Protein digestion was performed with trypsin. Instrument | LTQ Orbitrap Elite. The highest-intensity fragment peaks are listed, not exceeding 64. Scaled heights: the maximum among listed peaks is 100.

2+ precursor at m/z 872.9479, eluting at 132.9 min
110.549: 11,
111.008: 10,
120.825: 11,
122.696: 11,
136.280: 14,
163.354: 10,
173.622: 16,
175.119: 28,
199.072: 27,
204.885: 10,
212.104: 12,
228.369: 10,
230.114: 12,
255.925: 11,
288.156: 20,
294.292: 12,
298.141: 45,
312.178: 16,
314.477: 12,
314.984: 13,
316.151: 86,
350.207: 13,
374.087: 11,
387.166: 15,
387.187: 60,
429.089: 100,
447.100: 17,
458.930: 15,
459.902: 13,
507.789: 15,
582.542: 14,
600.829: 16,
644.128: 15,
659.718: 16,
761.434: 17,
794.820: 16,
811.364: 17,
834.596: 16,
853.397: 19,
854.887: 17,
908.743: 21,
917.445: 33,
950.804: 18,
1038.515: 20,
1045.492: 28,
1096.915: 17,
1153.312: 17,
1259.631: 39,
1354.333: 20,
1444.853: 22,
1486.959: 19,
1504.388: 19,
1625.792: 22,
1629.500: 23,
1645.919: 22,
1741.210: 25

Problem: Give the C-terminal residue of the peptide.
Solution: It is arginine (R).

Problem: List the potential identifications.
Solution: {"[Acetyl]-SSVAVLTQESFIEHR": "confident, 99%"}

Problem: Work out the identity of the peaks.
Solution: 316.151 is b3; 387.187 is b4; 298.141 is b3-H2O; 1259.631 is y10; 917.445 is y7; 175.119 is y1; 1045.492 is y8; 199.072 is b2-H2O; 288.156 is a3; 312.178 is y2

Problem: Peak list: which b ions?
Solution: b3 and b4.